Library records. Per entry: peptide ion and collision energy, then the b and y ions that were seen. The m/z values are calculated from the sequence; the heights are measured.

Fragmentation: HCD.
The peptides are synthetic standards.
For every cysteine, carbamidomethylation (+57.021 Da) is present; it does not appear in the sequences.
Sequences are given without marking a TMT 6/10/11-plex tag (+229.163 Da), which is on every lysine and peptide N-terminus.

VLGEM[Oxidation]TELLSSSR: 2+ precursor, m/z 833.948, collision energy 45
<peaks>
175.119   55 "y1"
262.151   17 "y2"
329.239   100 "b1"
349.183   16 "y3"
436.215   15 "y4"
442.323   38 "b2"
499.344   35 "b3"
549.299   10 "y5"
613.290   5 "y11^2"
628.387   40 "b4"
662.383   24 "y6"
775.422   3 "b5"
791.426   37 "y7"
876.470   2 "b6"
892.473   10 "y8"
1005.512   2 "b7"
</peaks>

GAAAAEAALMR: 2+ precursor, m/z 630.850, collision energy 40
<peaks>
175.119   100 "y1"
287.192   26 "b1"
306.159   13 "y2"
358.229   29 "b2"
419.243   6 "y3"
429.266   30 "b3"
490.281   7 "y4"
500.303   43 "b4"
561.318   43 "y5"
571.340   45 "b5"
690.360   4 "y6"
700.383   59 "b6"
761.397   8 "y7"
771.420   45 "b7"
832.435   10 "y8"
842.457   50 "b8"
903.472   10 "y9"
955.541   10 "b9"
974.509   6 "y10"
</peaks>

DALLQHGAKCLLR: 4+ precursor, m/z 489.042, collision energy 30
<peaks>
175.119   10 "y1"
288.203   1 "y2"
345.197   6 "b1"
395.236   39 "y8^3"
416.234   16 "b2"
437.922   2 "y9^3"
454.264   7 "b6^2"
459.791   4 "y5^2"
464.950   3 "b9^3"
475.617   4 "y10^3"
482.774   5 "b7^2"
495.310   13 "y6^2"
518.293   4 "b8^2"
523.821   100 "y7^2"
529.318   56 "b3"
536.990   3 "y12^3"
555.989   7 "b11^3"
561.318   2 "y4"
592.350   90 "y8^2"
593.683   6 "b12^3"
642.402   32 "b4"
656.379   23 "y9^2"
712.922   3 "y10^2"
770.461   20 "b5"
</peaks>

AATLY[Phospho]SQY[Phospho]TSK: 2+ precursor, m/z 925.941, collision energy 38
<peaks>
301.207   100 "b1"
372.244   98 "b2"
376.276   74 "y1"
463.308   51 "y2"
473.292   81 "b3"
564.355   44 "y3"
586.376   55 "b4"
807.385   25 "y4"
829.406   27 "b5"
916.438   11 "b6"
935.444   5 "y5"
1022.476   39 "y6"
1044.496   10 "b7"
1265.505   11 "y7"
1287.526   5 "b8"
1550.674   6 "y10"
</peaks>

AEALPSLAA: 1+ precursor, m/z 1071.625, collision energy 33
<peaks>
301.207   8 "b1"
430.250   28 "b2"
458.261   9 "y5"
501.287   90 "b3"
571.345   2 "y6"
614.371   100 "b4"
711.424   3 "b5"
798.456   9 "b6"
911.540   7 "b7"
982.577   6 "b8"
</peaks>

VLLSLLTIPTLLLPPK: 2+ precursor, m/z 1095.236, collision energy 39
<peaks>
329.239   28 "b1"
376.276   86 "y1"
442.323   28 "b2"
473.328   30 "y2"
555.407   29 "b3"
570.381   100 "y3"
642.439   31 "b4"
683.465   8 "y4"
755.523   27 "b5"
796.549   2 "y5"
868.607   24 "b6"
969.655   19 "b7"
1082.739   4 "b8"
1107.734   2 "y8"
</peaks>

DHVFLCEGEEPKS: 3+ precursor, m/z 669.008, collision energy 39
<peaks>
106.050   3 "y1"
241.632   14 "b2^2"
280.684   5 "y3^2"
291.166   34 "b3^2"
345.197   41 "b1"
364.700   29 "b4^2"
421.242   5 "b5^2"
463.308   15 "y2"
482.256   100 "b2"
501.257   1 "b6^2"
560.361   71 "y3"
581.324   61 "b3"
594.289   1 "b8^2"
689.403   8 "y4"
728.393   34 "b4"
818.446   3 "y5"
841.477   12 "b5"
875.467   10 "y6"
1004.510   4 "y7"
1164.540   3 "y8"
</peaks>